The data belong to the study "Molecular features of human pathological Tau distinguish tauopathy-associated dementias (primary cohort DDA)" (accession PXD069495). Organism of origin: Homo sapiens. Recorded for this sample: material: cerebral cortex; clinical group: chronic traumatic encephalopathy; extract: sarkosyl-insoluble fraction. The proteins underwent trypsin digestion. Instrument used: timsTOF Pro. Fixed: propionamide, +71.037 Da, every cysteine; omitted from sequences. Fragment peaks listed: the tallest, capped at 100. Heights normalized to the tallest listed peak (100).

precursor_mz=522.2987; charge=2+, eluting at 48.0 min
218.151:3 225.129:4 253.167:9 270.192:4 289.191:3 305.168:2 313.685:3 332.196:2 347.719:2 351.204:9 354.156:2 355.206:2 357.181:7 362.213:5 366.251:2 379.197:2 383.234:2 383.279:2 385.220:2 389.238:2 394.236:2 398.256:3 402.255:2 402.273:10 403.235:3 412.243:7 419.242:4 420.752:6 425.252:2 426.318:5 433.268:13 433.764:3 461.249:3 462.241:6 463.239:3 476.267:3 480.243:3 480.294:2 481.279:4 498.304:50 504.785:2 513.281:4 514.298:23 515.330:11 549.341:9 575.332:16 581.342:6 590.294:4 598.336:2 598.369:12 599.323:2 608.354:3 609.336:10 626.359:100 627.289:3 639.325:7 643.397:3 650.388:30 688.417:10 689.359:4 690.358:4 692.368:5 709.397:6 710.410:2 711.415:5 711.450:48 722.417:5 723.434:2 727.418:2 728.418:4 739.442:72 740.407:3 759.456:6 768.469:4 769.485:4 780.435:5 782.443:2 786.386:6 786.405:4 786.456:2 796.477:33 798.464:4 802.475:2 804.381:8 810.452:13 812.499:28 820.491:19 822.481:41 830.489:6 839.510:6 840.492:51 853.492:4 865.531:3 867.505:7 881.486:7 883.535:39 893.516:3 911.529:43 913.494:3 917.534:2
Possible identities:
* LRLDQLTAN - very high, 99%
PTMs: none
Elemental formula: C44H78N14O15
Matched intensity: 57%
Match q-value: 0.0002
Protein: Glial fibrillary acidic protein (GFAP, P14136)
Residues: 125-133
Peak assignments: 626.359 [b5]; 739.442 [b6]; 840.492 [b7]; 498.304 [b4]; 711.450 [a6]; 911.529 [b8]; 822.481 [b7-H2O]; 883.535 [a8]; 812.499 [a7]; 598.369 [a5]; 609.336 [b5-NH3]; 253.167 [b2-NH3]; 412.243 [b7-NH3++]; 420.752 [b7++]; 722.417 [b6-NH3]; 481.279 [b4-NH3]; 270.192 [b2]; 513.281 [precursor-H2O++]; 893.516 [b8-H2O]; 313.685 [b5++]; 608.354 [b5-H2O]; 305.168 [b5-NH3++]; 383.279 [b3]; 480.294 [b4-H2O]; 366.251 [b3-NH3]; 385.220 [internal-RLD]